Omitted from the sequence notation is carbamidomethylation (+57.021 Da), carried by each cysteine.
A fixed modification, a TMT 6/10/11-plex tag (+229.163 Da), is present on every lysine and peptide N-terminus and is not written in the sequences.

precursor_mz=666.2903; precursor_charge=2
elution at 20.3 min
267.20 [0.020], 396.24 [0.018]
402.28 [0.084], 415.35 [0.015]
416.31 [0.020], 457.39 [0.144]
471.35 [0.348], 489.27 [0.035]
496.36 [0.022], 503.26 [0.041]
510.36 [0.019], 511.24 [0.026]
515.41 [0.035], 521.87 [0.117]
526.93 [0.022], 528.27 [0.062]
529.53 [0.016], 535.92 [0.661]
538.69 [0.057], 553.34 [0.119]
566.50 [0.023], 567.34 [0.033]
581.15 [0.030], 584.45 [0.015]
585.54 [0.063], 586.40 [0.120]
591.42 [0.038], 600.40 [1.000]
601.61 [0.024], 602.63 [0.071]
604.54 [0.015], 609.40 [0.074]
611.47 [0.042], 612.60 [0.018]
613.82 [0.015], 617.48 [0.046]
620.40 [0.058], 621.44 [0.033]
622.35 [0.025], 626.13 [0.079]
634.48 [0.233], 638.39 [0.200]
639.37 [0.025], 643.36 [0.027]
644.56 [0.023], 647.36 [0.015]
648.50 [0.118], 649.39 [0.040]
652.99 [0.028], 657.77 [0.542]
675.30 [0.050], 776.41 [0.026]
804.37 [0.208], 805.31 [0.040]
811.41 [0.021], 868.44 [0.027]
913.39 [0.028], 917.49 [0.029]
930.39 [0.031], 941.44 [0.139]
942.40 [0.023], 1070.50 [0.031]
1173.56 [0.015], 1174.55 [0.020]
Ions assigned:
m/z 528.27: y4
m/z 930.39: y7
m/z 402.28: b2
m/z 515.41: b3
m/z 675.30: b4
m/z 804.37: b5
m/z 941.44: b6
m/z 471.35: b6(2+)
m/z 1070.50: b7
m/z 535.92: b7(2+)
m/z 600.40: b8(2+)
m/z 511.24: y4-NH3
m/z 776.41: a5
m/z 657.77: prec-H2O(2+)
m/z 805.31: b5 M+1
m/z 942.40: b6 M+1
Likeliest peptide: GDLCEHEEN
Chance of being right: 99%
Competing matches: none in contention
Theoretical neutral mass: 1330.5662 Da | Explained intensity: 59% | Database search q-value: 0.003 | Measured neutral mass: 1330.566 Da | Termini: one end was not made by the enzyme

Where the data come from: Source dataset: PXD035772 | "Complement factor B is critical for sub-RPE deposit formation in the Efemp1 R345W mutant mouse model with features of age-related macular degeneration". Sampled organism(s): Mus musculus. Proteolytic enzyme: trypsin. Acquired on Orbitrap Fusion Lumos with CID. The fragment scans are low resolution (about ±0.5 m/z).